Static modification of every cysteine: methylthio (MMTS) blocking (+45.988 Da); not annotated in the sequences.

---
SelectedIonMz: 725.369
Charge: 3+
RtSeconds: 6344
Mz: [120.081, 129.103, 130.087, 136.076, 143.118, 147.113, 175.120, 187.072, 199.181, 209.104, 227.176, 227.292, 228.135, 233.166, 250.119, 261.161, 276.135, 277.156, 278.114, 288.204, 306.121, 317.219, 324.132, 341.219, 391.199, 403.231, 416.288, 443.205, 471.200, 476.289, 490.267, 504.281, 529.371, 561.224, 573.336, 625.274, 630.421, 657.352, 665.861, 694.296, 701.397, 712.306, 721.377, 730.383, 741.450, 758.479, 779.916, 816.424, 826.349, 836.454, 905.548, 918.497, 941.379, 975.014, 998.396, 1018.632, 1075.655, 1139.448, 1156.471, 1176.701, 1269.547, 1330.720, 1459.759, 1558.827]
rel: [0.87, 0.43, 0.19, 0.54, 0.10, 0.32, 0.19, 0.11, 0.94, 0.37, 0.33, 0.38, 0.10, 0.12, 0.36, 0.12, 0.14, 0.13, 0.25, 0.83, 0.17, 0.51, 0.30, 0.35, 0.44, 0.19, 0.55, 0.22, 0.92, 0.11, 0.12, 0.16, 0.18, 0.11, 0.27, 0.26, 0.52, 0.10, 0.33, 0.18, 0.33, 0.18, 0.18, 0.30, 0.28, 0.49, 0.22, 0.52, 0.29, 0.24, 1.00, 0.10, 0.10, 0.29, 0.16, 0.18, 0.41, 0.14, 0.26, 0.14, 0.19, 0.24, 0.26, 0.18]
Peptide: HADFPGSNN(+0.98)GTGLFQTIVGLK
Conf.: secure, 98%
Calculated mass: 2173.0804 Da
Share of listed intensity explained: 53%
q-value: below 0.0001
Protein's organism: Arabidopsis thaliana
Precursor neutral mass: 2173.085 Da
Residues the ladder does not order: H1-A2, P5-G6, G19-L20
Marked peaks:
905.548: y8
471.200: b4
120.081: imm. F
416.288: y4
630.421: y6
317.219: y3
758.479: y7
129.103: y1-H2O
1075.655: y10
209.104: b2
147.113: y1
324.132: b3
826.349: b8
741.450: y7-NH3
625.274: b6
1156.471: b12
443.205: a4
130.087: y1-NH3
1269.547: b13
529.371: y5
712.306: b7
1018.632: y9
694.296: b7-H2O
306.121: b3-H2O
998.396: b10
1139.448: b12-NH3
1176.701: y11
276.135: internal FQ
490.267: internal LFQT
233.166: internal LF-CO
261.161: internal LF
187.072: internal AD
941.379: b9

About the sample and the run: Species sampled: Arabidopsis thaliana. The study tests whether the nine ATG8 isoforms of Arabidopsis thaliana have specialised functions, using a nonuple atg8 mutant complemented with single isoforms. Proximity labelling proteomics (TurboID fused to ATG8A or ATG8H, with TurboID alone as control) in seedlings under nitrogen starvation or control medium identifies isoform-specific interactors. The proteins were cleaved with trypsin. Spectra were acquired by HCD fragmentation; the instrument was Orbitrap Exploris 480.